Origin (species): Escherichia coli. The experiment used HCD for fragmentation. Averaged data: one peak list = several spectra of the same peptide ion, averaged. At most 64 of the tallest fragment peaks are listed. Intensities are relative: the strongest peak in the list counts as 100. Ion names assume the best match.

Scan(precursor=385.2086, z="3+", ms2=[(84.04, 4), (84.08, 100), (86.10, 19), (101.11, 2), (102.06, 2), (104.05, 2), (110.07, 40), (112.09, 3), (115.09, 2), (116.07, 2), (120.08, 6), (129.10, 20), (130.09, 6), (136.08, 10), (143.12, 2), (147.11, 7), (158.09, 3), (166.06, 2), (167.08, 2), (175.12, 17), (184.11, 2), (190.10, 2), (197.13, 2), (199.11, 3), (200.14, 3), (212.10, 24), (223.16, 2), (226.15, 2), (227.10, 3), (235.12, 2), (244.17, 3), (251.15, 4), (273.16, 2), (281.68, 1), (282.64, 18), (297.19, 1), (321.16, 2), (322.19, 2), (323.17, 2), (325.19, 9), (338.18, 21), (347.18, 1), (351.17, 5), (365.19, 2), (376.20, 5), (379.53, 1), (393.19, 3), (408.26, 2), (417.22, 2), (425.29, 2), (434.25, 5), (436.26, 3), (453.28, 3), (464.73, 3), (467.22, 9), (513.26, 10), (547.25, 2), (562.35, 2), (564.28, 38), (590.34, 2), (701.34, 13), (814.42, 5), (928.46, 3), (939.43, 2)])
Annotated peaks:
* 175.12 = y1
* 338.18 = y2
* 467.22 = y3
* 564.28 = y4
* 282.64 = y4²⁺
* 701.34 = y5
* 351.17 = y5²⁺
* 814.42 = y6
* 928.46 = y7
* 464.73 = y7²⁺
* 513.26 = y8²⁺
* 226.15 = b2
* 453.28 = b4
* 590.34 = b5
* 158.09 = y1-NH3
* 321.16 = y2-NH3
* 547.25 = y4-NH3
* 322.19 = b3-H2O
* 323.17 = b3-NH3
* 436.26 = b4-NH3
* 101.11 = a1
* 425.29 = a4
* 562.35 = a5
* 379.53 = precursor-NH3³⁺
* 184.11 = internal-PN-CO
* 199.11 = internal-PE-CO
* 212.10 = internal-PN
* 223.16 = internal-IH-CO
* 227.10 = internal-PE
* 235.12 = internal-HP
* 251.15 = internal-IH
* 325.19 = internal-PNI
* 365.19 = internal-NIH
* 84.04 = Imm-E-H2O
* 84.08 = Imm-K-NH3
* 86.10 = Imm-L/I
* 102.06 = Imm-E
* 110.07 = Imm-H
* 112.09 = Imm-R-NH3
* 136.08 = Imm-Y
Call: KPNIHPEYR [99%]
PTMs: none
Elemental formula: C52H80N16O14
Share of listed intensity explained: 83%
Bonds covered: 8 of 8
Taxon: Escherichia coli